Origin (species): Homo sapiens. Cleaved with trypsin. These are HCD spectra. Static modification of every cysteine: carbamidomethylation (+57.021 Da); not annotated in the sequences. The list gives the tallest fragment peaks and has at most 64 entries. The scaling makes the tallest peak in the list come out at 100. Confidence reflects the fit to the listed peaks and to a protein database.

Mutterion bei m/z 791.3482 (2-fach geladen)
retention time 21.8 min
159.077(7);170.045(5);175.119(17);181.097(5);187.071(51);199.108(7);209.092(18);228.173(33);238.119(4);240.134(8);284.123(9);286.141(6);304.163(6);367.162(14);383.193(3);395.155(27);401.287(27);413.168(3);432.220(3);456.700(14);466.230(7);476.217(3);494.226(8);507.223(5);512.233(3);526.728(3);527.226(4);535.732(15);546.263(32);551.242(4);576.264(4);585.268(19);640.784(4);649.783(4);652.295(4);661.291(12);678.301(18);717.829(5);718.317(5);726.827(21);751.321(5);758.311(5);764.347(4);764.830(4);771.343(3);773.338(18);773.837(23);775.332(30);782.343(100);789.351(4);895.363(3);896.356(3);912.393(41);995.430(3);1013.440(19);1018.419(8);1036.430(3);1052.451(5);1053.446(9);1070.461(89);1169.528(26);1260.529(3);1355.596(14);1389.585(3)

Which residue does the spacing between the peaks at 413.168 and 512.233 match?
Observed 99.065, residue mass 99.068, matched to valine (V).

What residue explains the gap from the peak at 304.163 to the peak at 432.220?
The step is 128.057; glutamine (Q) has residue mass 128.059 and matches it.

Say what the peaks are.
175.119	y1
304.163	y2
432.220	y3
546.263	y4
661.291	y5
775.332	y6
912.393	y7
456.700	y7^2+
1013.440	y8
507.223	y8^2+
1070.461	y9
535.732	y9^2+
1169.528	y10
585.268	y10^2+
649.783	y11^2+
1355.596	y12
678.301	y12^2+
726.827	y13^2+
284.123	b3
413.168	b4
512.233	b5
1036.430	b10
758.311	y6-NH3
895.363	y7-NH3
995.430	y8-H2O
1052.451	y9-H2O
1053.446	y9-NH3
526.728	y9-H2O^2+
527.226	y9-NH3^2+
576.264	y10-H2O^2+
640.784	y11-H2O^2+
717.829	y13-H2O^2+
718.317	y13-NH3^2+
209.092	b2-H2O
395.155	b4-H2O
494.226	b5-H2O
551.242	b6-H2O
652.295	b7-H2O
789.351	b8-H2O
1018.419	b10-H2O
1260.529	b12-H2O
199.108	a2
782.343	parent-H2O^2+
159.077	internal-GT
187.071	internal-GE
286.141	internal-GEV
383.193	internal-PGEV

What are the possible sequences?
EPGEVGTHNDNQER - almost certain, 99%